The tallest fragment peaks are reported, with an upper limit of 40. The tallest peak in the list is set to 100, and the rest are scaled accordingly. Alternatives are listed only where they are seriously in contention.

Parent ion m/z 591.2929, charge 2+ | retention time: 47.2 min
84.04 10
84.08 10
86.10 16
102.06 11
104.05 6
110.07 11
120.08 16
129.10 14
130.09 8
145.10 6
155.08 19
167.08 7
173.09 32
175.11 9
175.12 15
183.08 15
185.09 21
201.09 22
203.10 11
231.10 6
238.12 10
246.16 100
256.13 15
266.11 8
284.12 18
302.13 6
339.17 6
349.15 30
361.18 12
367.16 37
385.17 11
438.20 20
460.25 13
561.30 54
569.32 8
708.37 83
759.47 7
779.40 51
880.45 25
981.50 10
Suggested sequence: EATTAFTVDAR
Certainty: 99%
Modified residues: none
Theoretical neutral mass: 1180.5724 Da
Backbone bonds with an ion: 9 of 10
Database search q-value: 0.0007
Neutral mass: 1180.571 Da
Residues whose order the peaks leave open: E1-A2
Fragment annotation: 175.12 -> y1+, 246.16 -> y2+, 361.18 -> y3+, 460.25 -> y4+, 561.30 -> y5+, 708.37 -> y6+, 779.40 -> y7+, 880.45 -> y8+, 981.50 -> y9+, 201.09 -> b2+, 302.13 -> b3+, 183.08 -> b2-H2O+, 284.12 -> b3-H2O+, 385.17 -> b4-H2O+, 102.06 -> a1+, 173.09 -> a2+, 175.11 -> TT-CO internal, 185.09 -> TT-H2O internal, 203.10 -> TT internal, 84.04 -> imm(E-H2O), 120.08 -> imm(F)

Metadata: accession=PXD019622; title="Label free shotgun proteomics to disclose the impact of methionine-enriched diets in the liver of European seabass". The sample comes from Dicentrarchus labrax. Conditions of this sample: material: liver; time: 85 days of feeding. Enzyme used for proteolysis: trypsin. Run on Q Exactive.